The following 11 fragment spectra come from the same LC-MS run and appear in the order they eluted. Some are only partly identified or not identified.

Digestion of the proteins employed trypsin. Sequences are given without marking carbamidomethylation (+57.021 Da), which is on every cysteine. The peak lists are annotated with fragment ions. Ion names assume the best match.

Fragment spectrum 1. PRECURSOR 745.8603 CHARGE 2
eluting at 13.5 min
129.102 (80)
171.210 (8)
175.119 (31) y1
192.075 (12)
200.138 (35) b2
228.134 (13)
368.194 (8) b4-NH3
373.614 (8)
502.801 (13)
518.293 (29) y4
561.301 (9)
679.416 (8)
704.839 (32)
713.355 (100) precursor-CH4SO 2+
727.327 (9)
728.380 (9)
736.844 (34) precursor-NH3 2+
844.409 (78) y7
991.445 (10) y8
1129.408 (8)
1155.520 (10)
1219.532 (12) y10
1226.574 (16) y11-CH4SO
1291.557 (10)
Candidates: {"AKANNM[Oxidation]PNDTIER via the M+1 peak": "confident, 98%"}

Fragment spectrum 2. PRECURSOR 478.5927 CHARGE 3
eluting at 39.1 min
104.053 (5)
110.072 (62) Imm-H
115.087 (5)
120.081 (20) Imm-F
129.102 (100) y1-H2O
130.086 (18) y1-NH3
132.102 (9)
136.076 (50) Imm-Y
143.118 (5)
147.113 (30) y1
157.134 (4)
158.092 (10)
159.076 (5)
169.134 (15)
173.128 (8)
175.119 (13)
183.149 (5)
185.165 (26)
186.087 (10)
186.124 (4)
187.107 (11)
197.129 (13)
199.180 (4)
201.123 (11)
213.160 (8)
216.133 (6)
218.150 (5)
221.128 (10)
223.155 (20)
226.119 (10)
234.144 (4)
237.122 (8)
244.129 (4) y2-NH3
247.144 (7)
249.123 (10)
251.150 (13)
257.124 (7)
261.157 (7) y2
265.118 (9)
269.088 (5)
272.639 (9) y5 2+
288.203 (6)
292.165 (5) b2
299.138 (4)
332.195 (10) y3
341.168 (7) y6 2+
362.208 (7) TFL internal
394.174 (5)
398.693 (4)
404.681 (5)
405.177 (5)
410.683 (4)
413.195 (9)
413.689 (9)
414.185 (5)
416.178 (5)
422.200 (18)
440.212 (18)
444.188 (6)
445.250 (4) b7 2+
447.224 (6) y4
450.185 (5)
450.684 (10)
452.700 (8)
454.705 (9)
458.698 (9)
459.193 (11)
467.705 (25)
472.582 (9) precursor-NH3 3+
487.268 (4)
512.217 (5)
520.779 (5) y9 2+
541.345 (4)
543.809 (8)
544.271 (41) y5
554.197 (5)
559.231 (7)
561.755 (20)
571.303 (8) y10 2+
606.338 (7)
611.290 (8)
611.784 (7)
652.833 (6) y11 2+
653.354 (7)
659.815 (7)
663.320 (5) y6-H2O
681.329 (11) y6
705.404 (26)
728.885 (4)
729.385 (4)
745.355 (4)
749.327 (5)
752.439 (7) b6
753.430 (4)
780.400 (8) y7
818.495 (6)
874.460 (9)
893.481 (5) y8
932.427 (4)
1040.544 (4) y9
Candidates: {"KYTFLVHPDANK via the M+1 peak": "confident, 99%"}

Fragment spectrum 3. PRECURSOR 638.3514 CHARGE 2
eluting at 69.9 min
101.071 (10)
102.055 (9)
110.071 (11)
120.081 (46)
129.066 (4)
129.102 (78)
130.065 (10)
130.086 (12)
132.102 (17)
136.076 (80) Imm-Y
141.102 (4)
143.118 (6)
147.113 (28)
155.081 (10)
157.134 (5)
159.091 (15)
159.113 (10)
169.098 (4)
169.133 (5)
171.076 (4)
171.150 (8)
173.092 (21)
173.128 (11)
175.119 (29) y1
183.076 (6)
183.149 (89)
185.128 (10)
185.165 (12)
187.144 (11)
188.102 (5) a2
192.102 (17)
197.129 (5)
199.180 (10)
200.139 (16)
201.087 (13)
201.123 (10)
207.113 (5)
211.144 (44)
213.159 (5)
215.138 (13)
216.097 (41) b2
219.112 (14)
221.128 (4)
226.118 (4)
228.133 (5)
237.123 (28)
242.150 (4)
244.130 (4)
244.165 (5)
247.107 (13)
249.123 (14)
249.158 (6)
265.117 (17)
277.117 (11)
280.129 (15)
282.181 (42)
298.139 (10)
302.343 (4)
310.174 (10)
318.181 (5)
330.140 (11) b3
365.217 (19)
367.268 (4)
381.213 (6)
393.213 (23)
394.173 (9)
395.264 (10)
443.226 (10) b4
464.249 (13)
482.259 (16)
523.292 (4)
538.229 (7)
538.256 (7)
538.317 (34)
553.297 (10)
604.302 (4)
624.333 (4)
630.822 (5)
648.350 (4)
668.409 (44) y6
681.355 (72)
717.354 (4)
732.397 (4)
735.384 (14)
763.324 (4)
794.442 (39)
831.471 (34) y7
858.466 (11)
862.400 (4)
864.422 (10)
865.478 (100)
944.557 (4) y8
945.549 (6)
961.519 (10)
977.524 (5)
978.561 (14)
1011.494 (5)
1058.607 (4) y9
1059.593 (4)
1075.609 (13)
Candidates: {"NTNIYPLSPVR via the M+2 peak": "tentative, 40%"}

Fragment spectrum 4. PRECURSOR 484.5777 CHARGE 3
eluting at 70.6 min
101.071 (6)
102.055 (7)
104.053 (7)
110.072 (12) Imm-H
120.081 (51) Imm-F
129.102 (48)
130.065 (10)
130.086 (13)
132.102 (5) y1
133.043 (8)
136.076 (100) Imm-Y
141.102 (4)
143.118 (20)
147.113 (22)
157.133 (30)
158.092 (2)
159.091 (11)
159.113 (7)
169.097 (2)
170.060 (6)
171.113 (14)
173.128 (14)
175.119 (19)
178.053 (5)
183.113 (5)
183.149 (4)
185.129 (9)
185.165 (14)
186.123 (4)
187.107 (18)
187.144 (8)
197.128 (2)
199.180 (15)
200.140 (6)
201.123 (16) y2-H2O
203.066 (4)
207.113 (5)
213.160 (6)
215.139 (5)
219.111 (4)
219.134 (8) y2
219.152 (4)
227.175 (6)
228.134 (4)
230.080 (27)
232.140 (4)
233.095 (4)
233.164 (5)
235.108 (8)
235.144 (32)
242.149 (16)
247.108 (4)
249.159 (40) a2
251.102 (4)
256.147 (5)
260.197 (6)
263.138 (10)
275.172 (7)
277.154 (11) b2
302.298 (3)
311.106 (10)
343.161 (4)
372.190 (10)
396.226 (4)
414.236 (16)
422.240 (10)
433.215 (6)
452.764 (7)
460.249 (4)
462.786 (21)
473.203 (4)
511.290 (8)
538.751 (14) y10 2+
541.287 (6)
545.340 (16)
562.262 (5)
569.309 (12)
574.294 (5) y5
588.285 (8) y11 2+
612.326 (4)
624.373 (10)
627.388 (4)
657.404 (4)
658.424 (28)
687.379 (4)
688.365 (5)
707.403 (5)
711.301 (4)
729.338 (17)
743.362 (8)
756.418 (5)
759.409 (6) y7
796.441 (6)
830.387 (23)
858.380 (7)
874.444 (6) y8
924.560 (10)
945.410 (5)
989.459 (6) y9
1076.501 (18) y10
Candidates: {"IYVSDDGKAHFSI": "fairly confident, 95%"}

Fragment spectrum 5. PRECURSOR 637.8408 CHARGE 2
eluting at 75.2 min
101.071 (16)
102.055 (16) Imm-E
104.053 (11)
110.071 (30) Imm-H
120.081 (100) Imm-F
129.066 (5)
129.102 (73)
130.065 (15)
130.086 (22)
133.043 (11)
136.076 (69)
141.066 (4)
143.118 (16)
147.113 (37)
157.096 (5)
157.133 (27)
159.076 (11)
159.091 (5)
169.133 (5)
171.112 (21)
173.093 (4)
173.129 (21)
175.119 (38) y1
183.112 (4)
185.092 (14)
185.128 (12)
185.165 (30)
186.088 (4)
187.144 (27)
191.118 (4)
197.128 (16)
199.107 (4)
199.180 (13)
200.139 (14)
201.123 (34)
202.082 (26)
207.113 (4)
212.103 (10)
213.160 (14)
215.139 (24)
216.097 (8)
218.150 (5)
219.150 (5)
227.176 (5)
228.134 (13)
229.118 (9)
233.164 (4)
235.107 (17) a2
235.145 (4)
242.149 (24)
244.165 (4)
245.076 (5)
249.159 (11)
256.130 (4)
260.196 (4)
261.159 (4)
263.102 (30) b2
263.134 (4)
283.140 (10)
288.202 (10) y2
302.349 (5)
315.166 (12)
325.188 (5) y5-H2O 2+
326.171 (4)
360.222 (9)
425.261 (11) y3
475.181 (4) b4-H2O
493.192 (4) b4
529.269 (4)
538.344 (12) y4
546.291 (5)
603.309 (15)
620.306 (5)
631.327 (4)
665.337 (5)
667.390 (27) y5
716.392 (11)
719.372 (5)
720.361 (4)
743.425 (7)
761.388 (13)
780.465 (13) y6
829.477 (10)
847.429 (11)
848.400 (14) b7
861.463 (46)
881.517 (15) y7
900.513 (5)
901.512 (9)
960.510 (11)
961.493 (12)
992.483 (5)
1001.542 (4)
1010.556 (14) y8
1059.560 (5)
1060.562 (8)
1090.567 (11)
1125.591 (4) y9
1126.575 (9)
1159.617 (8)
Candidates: {"FDETIELHLR via the M+2 peak": "confident, 99%"}

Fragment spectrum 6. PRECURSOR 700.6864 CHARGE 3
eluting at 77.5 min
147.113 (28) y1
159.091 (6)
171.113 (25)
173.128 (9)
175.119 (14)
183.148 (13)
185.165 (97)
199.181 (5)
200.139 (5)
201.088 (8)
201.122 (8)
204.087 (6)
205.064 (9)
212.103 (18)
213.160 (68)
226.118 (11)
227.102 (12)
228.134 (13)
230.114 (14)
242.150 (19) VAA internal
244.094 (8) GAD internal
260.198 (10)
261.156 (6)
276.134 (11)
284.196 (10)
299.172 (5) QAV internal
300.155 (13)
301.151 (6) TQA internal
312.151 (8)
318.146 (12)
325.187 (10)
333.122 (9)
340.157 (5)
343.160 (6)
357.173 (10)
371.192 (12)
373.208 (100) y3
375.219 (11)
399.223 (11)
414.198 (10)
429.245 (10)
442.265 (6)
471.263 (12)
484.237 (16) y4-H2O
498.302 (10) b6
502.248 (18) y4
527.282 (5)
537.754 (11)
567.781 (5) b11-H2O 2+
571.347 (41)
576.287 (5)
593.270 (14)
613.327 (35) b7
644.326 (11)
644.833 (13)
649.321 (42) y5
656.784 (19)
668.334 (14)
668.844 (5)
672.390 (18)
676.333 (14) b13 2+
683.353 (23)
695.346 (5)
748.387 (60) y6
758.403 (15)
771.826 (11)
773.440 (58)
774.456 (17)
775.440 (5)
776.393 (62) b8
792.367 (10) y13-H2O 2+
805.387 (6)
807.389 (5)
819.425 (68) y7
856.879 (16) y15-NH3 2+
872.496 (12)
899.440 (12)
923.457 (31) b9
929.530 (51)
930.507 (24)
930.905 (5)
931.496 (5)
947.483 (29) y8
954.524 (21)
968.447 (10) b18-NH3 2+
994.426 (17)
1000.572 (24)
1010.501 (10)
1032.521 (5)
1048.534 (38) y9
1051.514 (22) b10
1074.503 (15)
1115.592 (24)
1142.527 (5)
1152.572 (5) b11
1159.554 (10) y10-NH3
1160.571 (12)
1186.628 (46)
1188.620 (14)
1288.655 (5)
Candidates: {"KVAAGADYFQTQAVFEPEK via the M+1 peak": "confident, 99%"}

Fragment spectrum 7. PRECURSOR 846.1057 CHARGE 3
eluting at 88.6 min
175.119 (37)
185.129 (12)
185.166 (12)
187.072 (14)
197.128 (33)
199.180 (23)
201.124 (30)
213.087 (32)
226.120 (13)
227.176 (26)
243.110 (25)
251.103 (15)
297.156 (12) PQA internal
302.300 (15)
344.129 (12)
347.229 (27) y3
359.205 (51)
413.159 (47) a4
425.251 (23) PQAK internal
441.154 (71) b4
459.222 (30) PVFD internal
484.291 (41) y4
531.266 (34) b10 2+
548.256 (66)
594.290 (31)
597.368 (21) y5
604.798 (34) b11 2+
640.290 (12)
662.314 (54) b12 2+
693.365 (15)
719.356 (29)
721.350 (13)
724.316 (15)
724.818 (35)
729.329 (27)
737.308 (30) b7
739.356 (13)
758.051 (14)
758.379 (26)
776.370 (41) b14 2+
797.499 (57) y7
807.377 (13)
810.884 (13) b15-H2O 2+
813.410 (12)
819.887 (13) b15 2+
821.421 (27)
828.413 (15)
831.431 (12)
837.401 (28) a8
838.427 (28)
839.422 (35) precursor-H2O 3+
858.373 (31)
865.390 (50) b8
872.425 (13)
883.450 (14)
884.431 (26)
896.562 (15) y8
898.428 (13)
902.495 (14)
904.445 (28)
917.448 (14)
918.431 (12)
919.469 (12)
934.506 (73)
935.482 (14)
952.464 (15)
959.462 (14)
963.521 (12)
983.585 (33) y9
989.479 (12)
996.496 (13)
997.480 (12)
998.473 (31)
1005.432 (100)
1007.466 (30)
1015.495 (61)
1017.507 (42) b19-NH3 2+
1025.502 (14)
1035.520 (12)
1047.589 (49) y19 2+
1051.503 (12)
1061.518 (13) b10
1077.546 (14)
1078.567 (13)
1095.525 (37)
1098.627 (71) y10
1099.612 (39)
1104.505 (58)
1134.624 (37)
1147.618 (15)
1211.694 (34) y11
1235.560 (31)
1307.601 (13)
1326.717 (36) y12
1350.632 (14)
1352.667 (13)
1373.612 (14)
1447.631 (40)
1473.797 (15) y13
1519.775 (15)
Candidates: {"MGDHPQAKPVFDLDSVSLLHTVK via the M+2 peak": "confident, 99%"}

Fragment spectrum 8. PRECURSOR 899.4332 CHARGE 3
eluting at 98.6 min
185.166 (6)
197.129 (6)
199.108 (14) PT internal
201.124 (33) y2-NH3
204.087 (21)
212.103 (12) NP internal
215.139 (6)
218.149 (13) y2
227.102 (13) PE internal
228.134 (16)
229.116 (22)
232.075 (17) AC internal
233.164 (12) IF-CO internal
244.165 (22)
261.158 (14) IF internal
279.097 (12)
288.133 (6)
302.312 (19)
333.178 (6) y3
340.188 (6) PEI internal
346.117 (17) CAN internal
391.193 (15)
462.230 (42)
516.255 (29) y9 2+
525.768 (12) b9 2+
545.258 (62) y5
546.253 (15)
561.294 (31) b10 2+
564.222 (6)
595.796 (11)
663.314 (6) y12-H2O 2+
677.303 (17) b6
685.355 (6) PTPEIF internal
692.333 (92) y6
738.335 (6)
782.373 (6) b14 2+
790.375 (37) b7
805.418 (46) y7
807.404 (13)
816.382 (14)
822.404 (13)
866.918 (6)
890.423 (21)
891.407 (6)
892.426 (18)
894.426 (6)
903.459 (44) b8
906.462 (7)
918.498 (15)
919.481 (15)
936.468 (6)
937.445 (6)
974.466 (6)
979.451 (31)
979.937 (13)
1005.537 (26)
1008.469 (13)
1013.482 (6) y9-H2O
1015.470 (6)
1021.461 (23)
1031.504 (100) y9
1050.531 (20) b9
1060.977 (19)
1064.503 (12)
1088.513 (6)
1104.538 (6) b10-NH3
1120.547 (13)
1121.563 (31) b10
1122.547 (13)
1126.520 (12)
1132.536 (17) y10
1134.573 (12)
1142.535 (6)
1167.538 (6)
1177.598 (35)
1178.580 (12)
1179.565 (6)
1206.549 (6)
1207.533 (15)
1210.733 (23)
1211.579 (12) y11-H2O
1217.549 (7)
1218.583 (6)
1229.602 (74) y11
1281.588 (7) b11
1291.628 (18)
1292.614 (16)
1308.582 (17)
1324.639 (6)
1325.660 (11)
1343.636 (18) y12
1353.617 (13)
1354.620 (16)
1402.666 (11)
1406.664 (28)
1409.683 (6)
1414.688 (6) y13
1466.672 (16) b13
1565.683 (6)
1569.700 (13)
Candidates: {"TM[Oxidation]NKDAIIFACANPTPEIFPDDAK via the M+1 peak": "confident, 99%"}

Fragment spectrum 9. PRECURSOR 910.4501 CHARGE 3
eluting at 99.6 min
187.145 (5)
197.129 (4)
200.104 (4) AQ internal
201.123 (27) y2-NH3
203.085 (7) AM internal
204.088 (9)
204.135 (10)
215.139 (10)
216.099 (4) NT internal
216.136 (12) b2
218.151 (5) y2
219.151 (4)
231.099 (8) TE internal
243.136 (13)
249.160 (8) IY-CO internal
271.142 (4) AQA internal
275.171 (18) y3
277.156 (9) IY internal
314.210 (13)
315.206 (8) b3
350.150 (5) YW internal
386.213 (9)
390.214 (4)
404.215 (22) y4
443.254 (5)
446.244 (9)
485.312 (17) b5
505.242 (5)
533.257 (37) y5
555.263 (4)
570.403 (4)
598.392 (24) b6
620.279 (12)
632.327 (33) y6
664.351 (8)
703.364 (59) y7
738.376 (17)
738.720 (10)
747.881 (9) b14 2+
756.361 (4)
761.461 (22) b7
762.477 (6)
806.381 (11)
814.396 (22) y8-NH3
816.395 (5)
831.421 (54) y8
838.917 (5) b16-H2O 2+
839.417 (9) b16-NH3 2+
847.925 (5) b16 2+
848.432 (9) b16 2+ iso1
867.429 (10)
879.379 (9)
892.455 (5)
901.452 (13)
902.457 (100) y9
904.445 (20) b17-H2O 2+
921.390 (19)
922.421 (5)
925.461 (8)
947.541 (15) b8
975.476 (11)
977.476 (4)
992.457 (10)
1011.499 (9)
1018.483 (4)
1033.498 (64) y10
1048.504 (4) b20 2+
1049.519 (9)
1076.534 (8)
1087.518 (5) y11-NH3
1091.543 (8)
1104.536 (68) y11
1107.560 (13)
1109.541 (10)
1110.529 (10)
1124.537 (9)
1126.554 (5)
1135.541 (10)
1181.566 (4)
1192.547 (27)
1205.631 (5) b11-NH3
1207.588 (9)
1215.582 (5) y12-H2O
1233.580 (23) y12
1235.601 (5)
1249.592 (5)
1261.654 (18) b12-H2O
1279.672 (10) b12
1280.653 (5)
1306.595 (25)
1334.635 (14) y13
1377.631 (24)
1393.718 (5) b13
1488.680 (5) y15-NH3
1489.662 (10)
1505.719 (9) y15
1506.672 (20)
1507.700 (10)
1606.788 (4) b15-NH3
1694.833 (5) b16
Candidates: {"SKVGIIYWSSTGNTEAMAQAVEEGAK via the M+2 peak": "confident, 99%"}

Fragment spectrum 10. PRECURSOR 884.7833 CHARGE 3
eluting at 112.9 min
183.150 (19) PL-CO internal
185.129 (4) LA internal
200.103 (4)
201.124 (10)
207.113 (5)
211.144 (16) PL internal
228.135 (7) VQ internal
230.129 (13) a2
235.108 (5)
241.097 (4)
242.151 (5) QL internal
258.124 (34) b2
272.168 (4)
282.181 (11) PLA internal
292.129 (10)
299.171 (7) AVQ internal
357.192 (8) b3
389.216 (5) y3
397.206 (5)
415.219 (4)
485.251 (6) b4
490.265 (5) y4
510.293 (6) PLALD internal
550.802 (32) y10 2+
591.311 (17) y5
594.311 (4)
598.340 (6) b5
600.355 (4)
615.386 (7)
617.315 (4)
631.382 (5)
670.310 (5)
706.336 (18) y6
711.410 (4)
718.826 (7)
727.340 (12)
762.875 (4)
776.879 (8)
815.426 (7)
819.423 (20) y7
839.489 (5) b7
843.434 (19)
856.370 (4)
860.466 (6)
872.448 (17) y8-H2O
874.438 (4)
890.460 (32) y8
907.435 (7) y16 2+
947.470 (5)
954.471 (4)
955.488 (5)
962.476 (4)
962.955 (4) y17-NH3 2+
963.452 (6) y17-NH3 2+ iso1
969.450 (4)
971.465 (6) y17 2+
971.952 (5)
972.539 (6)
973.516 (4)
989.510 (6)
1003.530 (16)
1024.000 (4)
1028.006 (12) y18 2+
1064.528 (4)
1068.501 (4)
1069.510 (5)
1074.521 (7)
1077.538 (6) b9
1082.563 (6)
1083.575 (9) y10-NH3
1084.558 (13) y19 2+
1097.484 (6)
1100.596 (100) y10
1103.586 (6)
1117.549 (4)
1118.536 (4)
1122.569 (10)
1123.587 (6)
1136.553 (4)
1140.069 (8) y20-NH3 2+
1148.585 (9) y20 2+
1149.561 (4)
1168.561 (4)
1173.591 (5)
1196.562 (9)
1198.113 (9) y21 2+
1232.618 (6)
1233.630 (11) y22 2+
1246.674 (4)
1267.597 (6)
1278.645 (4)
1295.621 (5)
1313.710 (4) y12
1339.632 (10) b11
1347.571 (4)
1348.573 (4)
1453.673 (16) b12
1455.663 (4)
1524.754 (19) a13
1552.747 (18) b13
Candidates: {"WAVQLLQSEFDNVPLALDTTNQK plus a sodium ion in place of a proton (+21.982 Da), site not determined": "fairly confident, 90%"}

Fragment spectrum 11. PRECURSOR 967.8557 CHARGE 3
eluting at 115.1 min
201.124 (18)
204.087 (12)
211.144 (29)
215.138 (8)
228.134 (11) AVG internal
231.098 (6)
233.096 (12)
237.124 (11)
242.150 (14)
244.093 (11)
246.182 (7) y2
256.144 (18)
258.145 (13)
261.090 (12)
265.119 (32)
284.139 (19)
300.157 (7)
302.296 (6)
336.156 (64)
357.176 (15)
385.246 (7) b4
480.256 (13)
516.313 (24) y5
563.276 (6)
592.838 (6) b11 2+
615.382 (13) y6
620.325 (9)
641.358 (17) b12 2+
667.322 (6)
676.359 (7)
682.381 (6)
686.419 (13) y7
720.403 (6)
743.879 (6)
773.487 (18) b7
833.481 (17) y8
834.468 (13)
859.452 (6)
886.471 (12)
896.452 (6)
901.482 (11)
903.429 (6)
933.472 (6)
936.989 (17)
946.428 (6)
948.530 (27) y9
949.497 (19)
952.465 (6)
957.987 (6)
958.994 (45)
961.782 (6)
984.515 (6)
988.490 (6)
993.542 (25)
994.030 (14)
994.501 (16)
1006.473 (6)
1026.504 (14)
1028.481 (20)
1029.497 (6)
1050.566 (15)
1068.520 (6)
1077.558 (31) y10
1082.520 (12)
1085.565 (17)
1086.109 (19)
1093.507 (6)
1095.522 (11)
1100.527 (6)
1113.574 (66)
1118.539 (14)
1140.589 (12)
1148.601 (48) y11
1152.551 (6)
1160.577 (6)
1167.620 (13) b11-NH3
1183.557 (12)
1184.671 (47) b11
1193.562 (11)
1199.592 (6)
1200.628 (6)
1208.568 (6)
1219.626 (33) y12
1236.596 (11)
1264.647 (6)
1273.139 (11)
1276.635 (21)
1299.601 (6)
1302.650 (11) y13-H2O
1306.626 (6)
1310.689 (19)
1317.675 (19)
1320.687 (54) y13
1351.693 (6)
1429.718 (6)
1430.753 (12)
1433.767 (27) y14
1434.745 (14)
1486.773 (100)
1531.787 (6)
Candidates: {"IALSLKFPEANPWLTAAEDFAVGNVVK via the M+1 peak": "confident, 99%"}